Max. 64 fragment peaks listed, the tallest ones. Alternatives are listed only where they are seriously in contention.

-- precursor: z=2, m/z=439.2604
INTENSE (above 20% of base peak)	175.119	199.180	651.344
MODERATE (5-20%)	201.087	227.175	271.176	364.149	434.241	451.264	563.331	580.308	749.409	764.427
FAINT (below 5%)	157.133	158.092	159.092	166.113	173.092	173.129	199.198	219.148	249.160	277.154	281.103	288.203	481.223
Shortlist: {"LLAEYIR": "50%", "LLAEYLR": "50%"}
Neutral mass: 876.506 Da
Marked peaks under the best match: 175.12 y1, 288.20 y2, 451.26 y3, 580.31 y4, 651.34 y5, 764.43 y6, 227.18 b2, 158.09 y1-NH3, 271.18 y2-NH3, 434.24 y3-NH3, 199.18 a2, 173.09 int(AE-CO), 201.09 int(AE), 249.16 int(YI-CO), 277.15 int(YI), 364.15 int(AEY)

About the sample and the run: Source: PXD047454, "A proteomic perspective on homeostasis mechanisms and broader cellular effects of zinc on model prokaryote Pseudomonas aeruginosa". This sample is of Pseudomonas aeruginosa PAO1 origin. Sample conditions: material: cells; medium: M9 minimal medium; time: 16 h (mid-log phase). Enzyme: trypsin. The mass spectrometer was Q Exactive.